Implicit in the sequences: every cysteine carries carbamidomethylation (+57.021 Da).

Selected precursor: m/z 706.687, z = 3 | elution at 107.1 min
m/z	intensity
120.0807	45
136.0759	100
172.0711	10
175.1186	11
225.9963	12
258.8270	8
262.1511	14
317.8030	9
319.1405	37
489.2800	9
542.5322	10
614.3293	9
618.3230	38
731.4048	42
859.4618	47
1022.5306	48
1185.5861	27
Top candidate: NGFVTLDSVYYQLENLSR - very high, 99%
Molecular formula: C95H144N24O31; Theoretical neutral mass: 2117.0429 Da; Share of listed intensity explained: 92%; Bonds covered: 10 of 17; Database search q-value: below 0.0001; Taxon: Solanum lycopersicum
Peak assignments: 120.0807 imm(F), 136.0759 imm(Y), 172.0711 b2, 175.1186 y1, 262.1511 y2, 319.1405 b3, 489.2800 y4, 614.3293 b6-H2O, 618.3230 y5, 731.4048 y6, 859.4618 y7, 1022.5306 y8, 1185.5861 y9

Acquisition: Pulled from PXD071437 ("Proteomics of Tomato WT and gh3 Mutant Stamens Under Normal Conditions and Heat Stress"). Sample organism: Solanum lycopersicum. Sample details: strain: Micro-Tom; material: stamens from 10 mm floral buds. Digestion enzyme: trypsin. Tandem mass spectra were obtained on Q Exactive.